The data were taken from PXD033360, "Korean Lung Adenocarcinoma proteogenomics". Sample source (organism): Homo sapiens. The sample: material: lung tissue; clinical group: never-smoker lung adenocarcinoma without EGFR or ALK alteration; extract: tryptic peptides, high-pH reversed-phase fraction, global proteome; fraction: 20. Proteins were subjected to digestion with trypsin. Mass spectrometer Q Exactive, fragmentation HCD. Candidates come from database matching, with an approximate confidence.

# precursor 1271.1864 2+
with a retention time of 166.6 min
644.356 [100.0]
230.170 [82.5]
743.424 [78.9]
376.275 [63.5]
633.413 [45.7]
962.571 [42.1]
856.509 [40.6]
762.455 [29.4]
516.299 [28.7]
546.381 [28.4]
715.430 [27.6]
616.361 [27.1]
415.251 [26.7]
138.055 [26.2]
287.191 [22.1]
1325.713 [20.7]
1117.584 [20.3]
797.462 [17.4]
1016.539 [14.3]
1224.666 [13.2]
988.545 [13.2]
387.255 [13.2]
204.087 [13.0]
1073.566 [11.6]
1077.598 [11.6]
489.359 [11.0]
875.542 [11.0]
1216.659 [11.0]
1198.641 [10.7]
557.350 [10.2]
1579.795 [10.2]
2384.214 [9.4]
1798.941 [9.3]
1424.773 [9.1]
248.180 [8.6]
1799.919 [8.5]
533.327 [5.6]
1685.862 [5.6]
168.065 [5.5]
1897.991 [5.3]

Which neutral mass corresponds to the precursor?
The neutral mass is 2540.358 Da, from (m/z − 1.00728) × 2.

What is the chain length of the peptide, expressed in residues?
It contains 19 residues.

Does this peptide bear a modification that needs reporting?
Affirmative: a TMT 6/10/11-plex tag on the N-terminus, carbamidomethylation on C7 and a TMT 6/10/11-plex tag on K19.

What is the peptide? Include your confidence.
[TMT6plex]-GQTQVLC[Carbamidomethyl]TVTFDSLESGIK[TMT6plex]
P(correct): 0.99
Lower-ranked matches: none

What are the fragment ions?
230.170  intact tag
287.191  b1
376.275  y1
387.255  a2
415.251  b2
489.359  y2
516.299  b3
546.381  y3
616.361  a4
633.413  y4
644.356  b4
715.430  a5
743.424  b5
762.455  y5
856.509  b6
875.542  y6
962.571  y7
988.545  a7
1016.539  b7
1077.598  y8
1117.584  b8
1198.641  b9-H2O
1216.659  b9
1224.666  y9
1325.713  y10
1424.773  y11
1579.795  b12
1685.862  y13
1798.941  y14

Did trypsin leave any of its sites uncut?
None present.

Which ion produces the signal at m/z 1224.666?
mz=1224.666; ion=y9; description=the last 9 residues (FDSLESGIK), charge 1+

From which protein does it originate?
Polyribonucleotide nucleotidyltransferase 1, mitochondrial (PNPT1, Q8TCS8), residues 389 to 407.